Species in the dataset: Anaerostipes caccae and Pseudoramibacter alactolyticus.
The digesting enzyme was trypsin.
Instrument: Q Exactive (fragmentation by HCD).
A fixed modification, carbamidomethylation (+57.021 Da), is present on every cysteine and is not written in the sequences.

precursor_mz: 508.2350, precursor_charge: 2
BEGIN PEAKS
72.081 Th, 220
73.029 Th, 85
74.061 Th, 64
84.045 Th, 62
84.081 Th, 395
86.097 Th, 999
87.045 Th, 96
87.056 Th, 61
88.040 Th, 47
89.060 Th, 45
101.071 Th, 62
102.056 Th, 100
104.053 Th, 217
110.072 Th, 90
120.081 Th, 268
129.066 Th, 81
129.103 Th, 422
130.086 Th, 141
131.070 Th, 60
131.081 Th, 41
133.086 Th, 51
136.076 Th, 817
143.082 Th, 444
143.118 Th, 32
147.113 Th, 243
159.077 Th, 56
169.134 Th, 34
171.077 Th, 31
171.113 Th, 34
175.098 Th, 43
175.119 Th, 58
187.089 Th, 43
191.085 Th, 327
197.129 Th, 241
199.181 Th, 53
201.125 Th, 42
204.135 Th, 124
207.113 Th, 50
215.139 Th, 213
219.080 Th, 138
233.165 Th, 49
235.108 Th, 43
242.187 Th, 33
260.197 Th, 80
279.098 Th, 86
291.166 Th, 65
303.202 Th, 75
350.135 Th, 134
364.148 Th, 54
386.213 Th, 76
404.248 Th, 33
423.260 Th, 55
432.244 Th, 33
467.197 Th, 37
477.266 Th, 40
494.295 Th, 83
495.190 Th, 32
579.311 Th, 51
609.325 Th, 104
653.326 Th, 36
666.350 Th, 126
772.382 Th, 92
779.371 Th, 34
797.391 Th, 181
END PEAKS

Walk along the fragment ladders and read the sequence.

Charge 2+ and m/z 508.2350 put the neutral mass of the precursor at 1014.455 Da.

y ladder as read from the C-terminus, with water plus a proton (19.018) as the base:
y1 147.113: +128.095 = K
y2 204.135: +57.022 = G
y3 303.202: +99.067 = V
y4 432.244: +129.042 = E
y5 579.311: +147.067 = F
y6 666.350: +87.039 = S
y7 797.391: +131.041 = M
Spacing between the final y ion and MH+: 218.07 = a gap consistent with A + M(+15.99), or M + S

The steps fix <218.07>MSFEVGK, where a mass stands for residues that they leave open.

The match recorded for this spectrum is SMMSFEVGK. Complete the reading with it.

- SM: calculated 218.073, observed 218.07
Peptide mass: 1014.451 Da (calculated).

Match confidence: 99%
What each peak is:
72.081 immonium V
84.045 immonium E-H2O
84.081 immonium K-NH3
102.056 immonium E
104.053 immonium M
120.081 immonium F
129.103 y1-H2O
130.086 y1-NH3
147.113 y1
191.085 a2
204.135 y2
219.080 b2
303.202 y3
364.148 internal-SFE
432.244 y4
495.190 internal-MSFE
579.311 y5
666.350 y6
779.371 y7-H2O
797.391 y7